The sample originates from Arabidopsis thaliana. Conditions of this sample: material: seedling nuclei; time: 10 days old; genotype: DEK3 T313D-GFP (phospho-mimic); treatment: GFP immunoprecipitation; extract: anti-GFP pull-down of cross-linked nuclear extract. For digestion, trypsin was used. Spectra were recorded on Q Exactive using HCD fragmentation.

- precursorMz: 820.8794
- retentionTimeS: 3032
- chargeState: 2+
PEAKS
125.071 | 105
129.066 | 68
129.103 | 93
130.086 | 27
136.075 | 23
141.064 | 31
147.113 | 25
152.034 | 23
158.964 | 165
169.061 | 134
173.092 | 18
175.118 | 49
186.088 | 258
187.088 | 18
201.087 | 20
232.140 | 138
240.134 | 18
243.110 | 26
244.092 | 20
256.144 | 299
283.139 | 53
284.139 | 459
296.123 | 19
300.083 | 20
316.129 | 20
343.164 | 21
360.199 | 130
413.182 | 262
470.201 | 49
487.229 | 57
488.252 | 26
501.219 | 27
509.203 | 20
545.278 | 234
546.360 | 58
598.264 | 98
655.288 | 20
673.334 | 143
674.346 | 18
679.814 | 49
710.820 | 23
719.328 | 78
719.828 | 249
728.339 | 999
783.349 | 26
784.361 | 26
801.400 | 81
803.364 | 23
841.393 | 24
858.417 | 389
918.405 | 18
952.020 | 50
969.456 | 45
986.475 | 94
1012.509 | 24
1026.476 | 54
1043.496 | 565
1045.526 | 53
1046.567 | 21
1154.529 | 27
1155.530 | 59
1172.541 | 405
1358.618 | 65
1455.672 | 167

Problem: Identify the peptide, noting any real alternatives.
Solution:
#1 GQPWEGQGQQGQQGR | 99%

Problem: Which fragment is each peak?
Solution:
m/z 175.118: y(1)
m/z 232.140: y(2)
m/z 360.199: y(3)
m/z 488.252: y(4)
m/z 545.278: y(5)
m/z 673.334: y(6)
m/z 801.400: y(7)
m/z 858.417: y(8)
m/z 986.475: y(9)
m/z 1043.496: y(10)
m/z 1172.541: y(11)
m/z 1358.618: y(12)
m/z 679.814: y(12)^2+
m/z 1455.672: y(13)
m/z 728.339: y(13)^2+
m/z 186.088: b(2)
m/z 283.139: b(3)
m/z 598.264: b(5)
m/z 655.288: b(6)
m/z 783.349: b(7)
m/z 784.361: y(7)-NH3
m/z 841.393: y(8)-NH3
m/z 969.456: y(9)-NH3
m/z 1026.476: y(10)-NH3
m/z 1154.529: y(11)-H2O
m/z 719.328: y(13)-H2O^2+
m/z 719.828: y(13)-NH3^2+
m/z 169.061: b(2)-NH3
m/z 243.110: int(GQG)
m/z 256.144: int(PW-CO)
m/z 284.139: int(PW)
m/z 316.129: int(WE)
m/z 413.182: int(PWE)
m/z 470.201: int(PWEG)

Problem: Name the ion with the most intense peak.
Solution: The signal at m/z 728.339 corresponds to y(13)^2+, namely the last 13 residues (PWEGQGQQGQQGR), charge 2+.

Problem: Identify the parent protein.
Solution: 12S seed storage protein CRC (CRC, Q96318), residues 140 to 154 (not unique: other genes encoding it, 2).